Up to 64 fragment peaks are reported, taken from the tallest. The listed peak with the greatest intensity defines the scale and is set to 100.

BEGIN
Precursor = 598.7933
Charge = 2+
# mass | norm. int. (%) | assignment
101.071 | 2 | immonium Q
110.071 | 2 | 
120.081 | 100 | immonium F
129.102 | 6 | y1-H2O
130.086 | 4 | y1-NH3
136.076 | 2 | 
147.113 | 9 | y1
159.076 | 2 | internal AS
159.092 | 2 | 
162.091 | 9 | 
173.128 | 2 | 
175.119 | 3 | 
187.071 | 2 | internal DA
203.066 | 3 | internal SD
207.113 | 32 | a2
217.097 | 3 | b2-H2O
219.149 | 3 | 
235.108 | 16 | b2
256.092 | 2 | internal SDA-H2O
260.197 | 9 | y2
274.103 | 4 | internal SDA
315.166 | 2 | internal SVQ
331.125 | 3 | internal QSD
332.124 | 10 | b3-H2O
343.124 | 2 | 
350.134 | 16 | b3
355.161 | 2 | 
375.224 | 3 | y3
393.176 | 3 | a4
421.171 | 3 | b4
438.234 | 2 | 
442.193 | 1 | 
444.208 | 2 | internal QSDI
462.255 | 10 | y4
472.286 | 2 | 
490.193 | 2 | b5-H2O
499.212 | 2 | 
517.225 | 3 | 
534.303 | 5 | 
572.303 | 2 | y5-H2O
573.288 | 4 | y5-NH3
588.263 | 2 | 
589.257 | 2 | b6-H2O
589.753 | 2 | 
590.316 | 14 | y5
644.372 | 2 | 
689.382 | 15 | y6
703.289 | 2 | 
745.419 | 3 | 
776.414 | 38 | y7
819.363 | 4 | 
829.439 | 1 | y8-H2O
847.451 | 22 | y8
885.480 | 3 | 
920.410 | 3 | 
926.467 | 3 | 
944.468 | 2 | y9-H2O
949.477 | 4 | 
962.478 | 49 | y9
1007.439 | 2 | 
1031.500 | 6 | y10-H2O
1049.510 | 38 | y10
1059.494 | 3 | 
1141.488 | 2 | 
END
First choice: FSDASVQSDIK 0.99
Modified residues: none
Elemental formula: C51H81N13O20
Calculated monoisotopic mass: 1195.5721 Da
Share of listed intensity explained: 86%
Cleavages seen: 10 of 10
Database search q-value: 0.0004
Measured neutral mass: 1195.572 Da
Residues whose order the peaks leave open: none

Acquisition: The sample originates from Nicotiana benthamiana. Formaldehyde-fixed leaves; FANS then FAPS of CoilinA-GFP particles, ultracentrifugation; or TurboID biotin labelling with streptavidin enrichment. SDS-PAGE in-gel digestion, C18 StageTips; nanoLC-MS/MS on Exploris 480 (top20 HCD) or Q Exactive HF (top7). The proteins underwent trypsin digestion. Note that fragments of known charge are reported as if singly charged.